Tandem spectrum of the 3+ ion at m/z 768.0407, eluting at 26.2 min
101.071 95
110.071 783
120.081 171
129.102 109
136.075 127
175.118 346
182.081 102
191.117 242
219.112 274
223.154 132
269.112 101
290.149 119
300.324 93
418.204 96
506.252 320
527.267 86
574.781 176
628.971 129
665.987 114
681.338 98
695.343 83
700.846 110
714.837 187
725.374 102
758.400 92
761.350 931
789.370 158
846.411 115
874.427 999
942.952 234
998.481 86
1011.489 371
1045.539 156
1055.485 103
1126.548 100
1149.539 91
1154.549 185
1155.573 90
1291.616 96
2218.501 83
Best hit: AFAQHGLTDNVHHIGSAQAGDR, confident, 99%
Mods: none
Molecular formula: C97H148N34O32
Precursor error: +0.2 ppm
Matched intensity: 76%
Measured neutral mass: 2301.100 Da
Order not shown by the fragments: A1-F2, H5-L7, T8-D9, G15-Q18, A19-D21
Peak identities:
- y9+, 874.427
- y8+, 761.350
- Imm-H, 110.071
- y10+, 1011.489
- y1+, 175.118
- y10++, 506.252
- b2+, 219.112
- a2+, 191.117
- b18++, 942.952
- b13++, 714.837
- b11+, 1154.549
- y11++, 574.781
- Imm-F, 120.081
- y15++, 789.370
- b3+, 290.149
- b10+, 1055.485
- b7+, 725.374
- y13++, 681.338
- b12+, 1291.616
- b4+, 418.204
- Imm-Q, 101.071
- b20-NH3++, 998.481

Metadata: The proteins had been digested by trypsin. The mass spectrometer was Q Exactive HF-X.